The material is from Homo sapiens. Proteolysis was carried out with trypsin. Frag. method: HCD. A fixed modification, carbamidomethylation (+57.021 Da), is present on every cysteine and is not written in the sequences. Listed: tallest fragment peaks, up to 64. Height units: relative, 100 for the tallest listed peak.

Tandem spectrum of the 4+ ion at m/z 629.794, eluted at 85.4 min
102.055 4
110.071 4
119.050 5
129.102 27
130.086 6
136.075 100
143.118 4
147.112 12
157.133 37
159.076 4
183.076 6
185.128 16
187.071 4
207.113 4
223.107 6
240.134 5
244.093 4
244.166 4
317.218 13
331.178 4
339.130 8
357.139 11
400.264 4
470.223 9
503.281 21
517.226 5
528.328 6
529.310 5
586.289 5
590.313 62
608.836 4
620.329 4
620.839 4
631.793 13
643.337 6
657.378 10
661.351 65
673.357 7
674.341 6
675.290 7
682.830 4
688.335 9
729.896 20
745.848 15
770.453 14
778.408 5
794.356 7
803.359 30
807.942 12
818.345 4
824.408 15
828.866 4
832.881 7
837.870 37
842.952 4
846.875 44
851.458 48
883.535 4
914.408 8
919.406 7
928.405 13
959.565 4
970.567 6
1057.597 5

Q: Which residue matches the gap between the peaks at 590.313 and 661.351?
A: The gap equals 71.038 and corresponds to alanine (A), which has a residue mass of 71.037.

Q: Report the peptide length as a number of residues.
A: It has 24 residues.

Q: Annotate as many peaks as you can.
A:
147.11: y1 +K
317.22: y3 +GL
503.28: y5 +GE
590.31: y6 +S
661.35: y7 +A
331.18: y7(2+)
824.41: y8 +Y
517.23: b5
675.29: b7 +GT
631.79: b12(2+)
688.34: b13(2+) +L
745.85: b14(2+) +D
803.36: b15(2+) +D
846.88: b16(2+) +S
928.41: b17(2+) +Y
129.10: y1-H2O
130.09: y1-NH3
643.34: y7-H2O
240.13: b2-H2O
794.36: b15-H2O(2+)
837.87: b16-H2O(2+)
919.41: b17-H2O(2+)
159.08: internal GT
187.07: internal GE
244.09: internal GEG
102.06: E immonium
136.08: Y immonium

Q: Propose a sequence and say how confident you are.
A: KESGN[Deamidated]GTLSRACLDDSYASGEGLK - 95%

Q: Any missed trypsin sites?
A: 2 missed, following K1 and R10.

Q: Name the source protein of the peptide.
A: IQ motif and SEC7 domain-containing protein 1 (IQSEC1, Q6DN90), residues 895 to 918.

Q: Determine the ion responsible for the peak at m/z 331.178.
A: m/z 331.178 is due to y7(2+), that is, the last 7 residues (ASGEGLK), charge 2+.

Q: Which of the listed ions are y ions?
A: y1, y3, y5, y6, y7 and y8.